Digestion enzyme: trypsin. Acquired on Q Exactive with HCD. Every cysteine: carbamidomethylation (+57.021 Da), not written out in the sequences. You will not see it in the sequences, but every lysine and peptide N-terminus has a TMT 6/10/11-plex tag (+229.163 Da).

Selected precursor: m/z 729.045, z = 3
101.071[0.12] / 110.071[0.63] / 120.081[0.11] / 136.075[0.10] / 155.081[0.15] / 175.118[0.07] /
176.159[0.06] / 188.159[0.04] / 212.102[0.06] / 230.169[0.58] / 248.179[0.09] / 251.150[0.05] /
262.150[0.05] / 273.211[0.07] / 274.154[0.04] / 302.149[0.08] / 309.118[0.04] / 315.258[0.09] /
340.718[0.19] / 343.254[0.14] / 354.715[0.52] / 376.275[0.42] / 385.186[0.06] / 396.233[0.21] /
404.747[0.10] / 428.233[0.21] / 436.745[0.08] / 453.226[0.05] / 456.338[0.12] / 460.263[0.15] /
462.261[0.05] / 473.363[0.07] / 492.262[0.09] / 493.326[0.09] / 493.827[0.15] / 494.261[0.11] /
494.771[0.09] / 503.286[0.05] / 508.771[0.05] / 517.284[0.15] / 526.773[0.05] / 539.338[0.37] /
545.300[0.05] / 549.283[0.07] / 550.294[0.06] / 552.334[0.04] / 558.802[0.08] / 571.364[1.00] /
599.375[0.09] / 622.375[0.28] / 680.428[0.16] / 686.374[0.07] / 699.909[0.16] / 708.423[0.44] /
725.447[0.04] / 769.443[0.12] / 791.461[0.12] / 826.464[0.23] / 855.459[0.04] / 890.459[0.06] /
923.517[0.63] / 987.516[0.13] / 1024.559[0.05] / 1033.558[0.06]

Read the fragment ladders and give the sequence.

The neutral mass calculated from the precursor m/z 729.045 and charge 3+ is 2184.113 Da.

Reading from the C-terminal end, the y series starts at water plus a proton (19.018):
y1 376.275: +357.257 = K(+229.16)
y2 539.338: +163.063 = Y
y3 686.374: +147.036 = M(+15.99)
y5 890.459: +204.085 = a mass that would fit F + G
y6 987.516: +97.057 = P
Beyond the last y ion, up to the whole peptide (MH+): 1197.60 = a gap (residues unknown)

Start at 1.007 (a proton) and follow the b series from the N-terminus:
b1 343.254: +342.247 = L/I with the terminal +229.16
b2 456.338: +113.084 = L/I
b3 571.364: +115.026 = D
b4 708.423: +137.059 = H
b5 855.459: +147.036 = M(+15.99)

Joining the ladders at b 855.459 and y 987.516: 343.15 = a gap (residues unknown)

These singly charged ions give only part of the sequence: LLDHM(ox)<343.15>P<204.085>M(ox)YK. L = Leu or Ile.

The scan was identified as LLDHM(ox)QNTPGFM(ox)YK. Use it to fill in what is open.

Gap 343.15 -> QNT (343.149)
Gap 204.085 -> GF (204.090)
Total: 2184.111 Da calculated, 2184.113 Da from the precursor.

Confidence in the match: 0.99
Interpreted peaks: {"376.275": "y(1)", "539.338": "y(2)", "686.374": "y(3)", "890.459": "y(5)", "987.516": "y(6)", "494.261": "y(6)^2", "343.254": "b(1)", "456.338": "b(2)", "571.364": "b(3)", "708.423": "b(4)", "354.715": "b(4)^2", "855.459": "b(5)", "428.233": "b(5)^2", "492.262": "b(6)^2", "549.283": "b(7)^2", "622.375": "y(3)-CH4SO", "769.443": "y(4)-CH4SO", "826.464": "y(5)-CH4SO", "923.517": "y(6)-CH4SO", "462.261": "y(6)-CH4SO^2", "1024.559": "y(7)-CH4SO", "791.461": "b(5)-CH4SO", "1033.558": "b(7)-CH4SO", "315.258": "a(1)", "680.428": "a(4)", "155.081": "PG internal", "302.149": "PGF internal", "101.071": "imm Q", "110.071": "imm H", "120.081": "imm F", "136.075": "imm Y", "230.169": "tag ion"}